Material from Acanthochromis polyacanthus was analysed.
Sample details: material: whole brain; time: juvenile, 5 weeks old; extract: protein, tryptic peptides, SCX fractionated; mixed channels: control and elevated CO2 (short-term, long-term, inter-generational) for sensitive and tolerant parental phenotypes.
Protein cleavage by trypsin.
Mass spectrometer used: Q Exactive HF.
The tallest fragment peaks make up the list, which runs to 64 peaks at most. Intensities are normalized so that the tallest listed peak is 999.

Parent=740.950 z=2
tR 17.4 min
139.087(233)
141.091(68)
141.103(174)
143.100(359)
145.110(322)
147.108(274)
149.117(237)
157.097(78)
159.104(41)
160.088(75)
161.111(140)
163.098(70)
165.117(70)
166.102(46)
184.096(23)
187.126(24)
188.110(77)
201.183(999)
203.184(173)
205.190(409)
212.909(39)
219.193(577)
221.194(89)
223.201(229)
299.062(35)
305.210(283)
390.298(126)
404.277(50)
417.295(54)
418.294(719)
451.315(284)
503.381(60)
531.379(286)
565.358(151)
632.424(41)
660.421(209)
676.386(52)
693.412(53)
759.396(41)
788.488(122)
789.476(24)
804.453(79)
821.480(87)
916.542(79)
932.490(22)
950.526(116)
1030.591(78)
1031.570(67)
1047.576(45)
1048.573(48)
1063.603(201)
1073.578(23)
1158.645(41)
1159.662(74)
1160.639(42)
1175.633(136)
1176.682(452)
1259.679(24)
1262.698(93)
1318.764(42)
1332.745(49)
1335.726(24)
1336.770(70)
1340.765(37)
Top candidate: (itraq8)-LLEQQNK(itraq8), very high
Elemental formula: C51[13C]14H113N17[15N]2O19
Explained intensity: 32%
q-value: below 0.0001
Stretches of unproven order: none
Assignments:
mz,ion
451.32,y1
565.36,y2
693.41,y3
821.48,y4
950.53,y5
1063.60,y6
418.29,b1
531.38,b2
660.42,b3
788.49,b4
916.54,b5
1030.59,b6
676.39,y3-NH3
804.45,y4-NH3
390.30,a1
503.38,a2
632.42,a3
305.21,intact tag